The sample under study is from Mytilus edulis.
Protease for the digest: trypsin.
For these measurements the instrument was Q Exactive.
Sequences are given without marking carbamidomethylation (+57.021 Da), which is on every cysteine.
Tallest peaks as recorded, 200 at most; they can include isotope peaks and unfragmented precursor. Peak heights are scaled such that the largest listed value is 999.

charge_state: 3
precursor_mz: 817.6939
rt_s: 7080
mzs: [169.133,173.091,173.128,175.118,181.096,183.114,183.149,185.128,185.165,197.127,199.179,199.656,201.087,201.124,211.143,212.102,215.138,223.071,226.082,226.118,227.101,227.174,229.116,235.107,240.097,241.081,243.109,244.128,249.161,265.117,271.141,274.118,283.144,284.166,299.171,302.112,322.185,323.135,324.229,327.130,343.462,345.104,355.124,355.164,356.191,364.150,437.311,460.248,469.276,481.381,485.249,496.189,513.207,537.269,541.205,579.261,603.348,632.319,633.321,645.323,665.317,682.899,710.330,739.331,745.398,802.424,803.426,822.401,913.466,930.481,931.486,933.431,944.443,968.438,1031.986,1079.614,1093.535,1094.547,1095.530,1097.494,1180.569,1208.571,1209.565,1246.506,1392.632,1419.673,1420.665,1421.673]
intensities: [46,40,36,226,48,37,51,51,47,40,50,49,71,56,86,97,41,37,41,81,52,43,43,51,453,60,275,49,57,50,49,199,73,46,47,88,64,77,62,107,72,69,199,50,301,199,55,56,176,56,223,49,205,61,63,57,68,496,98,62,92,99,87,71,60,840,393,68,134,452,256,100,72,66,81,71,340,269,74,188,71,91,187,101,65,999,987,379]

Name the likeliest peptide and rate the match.
EQDWNDDKPDDYQGIFYFR
Probability correct: 0.90

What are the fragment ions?
m/z 802.424: y6+
m/z 632.319: y4+
m/z 240.097: b2-H2O+
m/z 930.481: y7+
m/z 803.426: y6+ 13C
m/z 1093.535: y8+
m/z 1094.547: y8+ 13C
m/z 931.486: y7+ 13C
m/z 175.118: y1+
m/z 485.249: y3+
m/z 355.124: b3-H2O+
m/z 913.466: y7-NH3+
m/z 633.321: y4+ 13C
m/z 1208.571: y9+
m/z 345.104: int(NDD)
m/z 322.185: y2+
m/z 541.205: b4-H2O+
m/z 745.398: y5+
m/z 241.081: b2-NH3+
m/z 299.171: int(QGI)